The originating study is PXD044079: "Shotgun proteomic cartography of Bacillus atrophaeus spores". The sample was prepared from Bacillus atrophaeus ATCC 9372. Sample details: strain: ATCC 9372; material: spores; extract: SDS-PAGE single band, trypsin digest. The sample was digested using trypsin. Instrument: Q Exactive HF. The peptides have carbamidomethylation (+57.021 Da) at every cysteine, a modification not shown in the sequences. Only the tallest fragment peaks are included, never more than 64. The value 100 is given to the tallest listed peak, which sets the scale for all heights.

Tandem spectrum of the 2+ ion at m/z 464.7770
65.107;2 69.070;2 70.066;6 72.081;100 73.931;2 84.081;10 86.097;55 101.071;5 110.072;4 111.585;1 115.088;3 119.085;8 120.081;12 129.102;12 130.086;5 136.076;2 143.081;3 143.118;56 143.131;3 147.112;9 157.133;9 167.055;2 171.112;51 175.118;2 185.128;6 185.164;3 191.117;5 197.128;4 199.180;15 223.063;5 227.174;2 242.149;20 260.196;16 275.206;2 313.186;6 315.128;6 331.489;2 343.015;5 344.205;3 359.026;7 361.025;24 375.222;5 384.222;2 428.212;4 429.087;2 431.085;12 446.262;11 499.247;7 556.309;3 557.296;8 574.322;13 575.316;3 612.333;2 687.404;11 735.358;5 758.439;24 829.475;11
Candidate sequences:
#1 VAALQADLK 0.99
Molecular formula: C41H73N11O13 | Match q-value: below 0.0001 | From protein: Alanine--tRNA ligase (alaS, A0ABN3ZBS1) | Protein positions: 734-742 | Protein's organism: Bacillus atrophaeus | Observed mass: 927.539 Da
Peak labels: 147.112 is y1; 260.196 is y2; 375.222 is y3; 446.262 is y4; 574.322 is y5; 687.404 is y6; 344.205 is y6(2+); 758.439 is y7; 829.475 is y8; 171.112 is b2; 242.149 is b3; 129.102 is y1-H2O; 130.086 is y1-NH3; 556.309 is y5-H2O; 557.296 is y5-NH3; 143.118 is a2; 115.088 is int(AA-CO); 143.081 is int(AA); 157.133 is int(AL-CO); 185.128 is int(AL); 313.186 is int(ALQ); 315.128 is int(QAD); 384.222 is int(AALQ); 428.212 is int(LQAD); 72.081 is Imm-V; 84.081 is Imm-K-NH3; 86.097 is Imm-L/I; 101.071 is Imm-Q